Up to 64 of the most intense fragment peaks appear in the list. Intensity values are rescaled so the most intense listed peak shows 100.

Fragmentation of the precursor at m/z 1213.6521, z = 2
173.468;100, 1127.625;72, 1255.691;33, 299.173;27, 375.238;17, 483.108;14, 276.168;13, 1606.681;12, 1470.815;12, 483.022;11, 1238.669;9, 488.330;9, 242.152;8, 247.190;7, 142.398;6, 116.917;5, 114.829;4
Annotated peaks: y2 +TR at 276.17 | y3 +V at 375.24 | y4 +I at 488.33 | y10 at 1127.63 | y11 +Q at 1255.69 | b3 +GLQ at 299.17 | y11-NH3 at 1238.67 | internal-LQ at 242.15
Likeliest peptide: GLQLGQTSTATIQPSQQAQIVTR
Confidence: weak

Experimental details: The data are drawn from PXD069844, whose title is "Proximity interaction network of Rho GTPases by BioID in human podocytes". Taxon: Homo sapiens. The sample: material: immortalized podocytes, streptavidin pulldown; treatment: BioID bait Cdc42; genotype: wild type. Protease used: trypsin. The instrument in this experiment was Orbitrap Fusion.